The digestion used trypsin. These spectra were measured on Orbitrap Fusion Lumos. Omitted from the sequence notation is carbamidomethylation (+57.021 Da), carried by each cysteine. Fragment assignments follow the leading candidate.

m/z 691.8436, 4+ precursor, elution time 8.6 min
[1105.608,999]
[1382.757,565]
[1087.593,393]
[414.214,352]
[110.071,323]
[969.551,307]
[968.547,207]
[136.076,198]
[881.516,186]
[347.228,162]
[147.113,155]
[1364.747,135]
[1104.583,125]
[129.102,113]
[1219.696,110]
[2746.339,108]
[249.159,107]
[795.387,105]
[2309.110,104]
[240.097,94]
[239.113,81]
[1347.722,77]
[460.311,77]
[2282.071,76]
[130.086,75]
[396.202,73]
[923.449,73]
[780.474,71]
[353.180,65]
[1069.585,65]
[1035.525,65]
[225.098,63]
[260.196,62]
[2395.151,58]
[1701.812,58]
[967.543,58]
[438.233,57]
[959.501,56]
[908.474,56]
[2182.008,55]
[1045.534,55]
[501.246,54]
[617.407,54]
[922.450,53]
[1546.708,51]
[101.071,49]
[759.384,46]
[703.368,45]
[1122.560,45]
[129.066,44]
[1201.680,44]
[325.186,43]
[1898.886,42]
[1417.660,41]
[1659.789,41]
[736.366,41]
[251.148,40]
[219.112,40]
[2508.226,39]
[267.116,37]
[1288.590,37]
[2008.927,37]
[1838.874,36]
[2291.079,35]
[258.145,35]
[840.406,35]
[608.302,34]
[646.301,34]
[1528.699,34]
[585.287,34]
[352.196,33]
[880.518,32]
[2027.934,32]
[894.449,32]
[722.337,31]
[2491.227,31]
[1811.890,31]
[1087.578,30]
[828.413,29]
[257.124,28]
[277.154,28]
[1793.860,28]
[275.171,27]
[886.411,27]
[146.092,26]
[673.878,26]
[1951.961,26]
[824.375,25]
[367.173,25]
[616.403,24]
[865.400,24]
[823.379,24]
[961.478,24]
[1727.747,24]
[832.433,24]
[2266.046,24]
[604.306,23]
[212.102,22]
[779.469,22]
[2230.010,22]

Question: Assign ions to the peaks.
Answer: a1 at 101.071; Imm-H at 110.071; y1-H2O at 129.102; y1-NH3 at 130.086; Imm-Y at 136.076; y1 at 147.113; b2-H2O at 239.113; b2-NH3 at 240.097; b2 at 257.124; y2-NH3 at 258.145; y2 at 275.171; b3-H2O at 352.196; b3-NH3 at 353.180; int. THQ at 367.173; y3 at 438.233; y6 at 795.387; b7-NH3 at 832.433; y7 at 908.474; b8-H2O at 959.501; y8 at 1045.534; b9-H2O at 1087.578; y11 at 1417.660; y12-H2O at 1528.699; y12 at 1546.708; y13 at 1659.789; b14-H2O at 1701.812; b15-H2O at 1838.874; y15-NH3 at 1898.886; b16-H2O at 1951.961; y18 at 2282.071; b19-H2O at 2309.110; y19 at 2395.151; y20-NH3 at 2491.227; y20 at 2508.226

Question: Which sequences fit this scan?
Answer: QQILTHQQQLEEQDHLLEDYQK (confidence 0.99)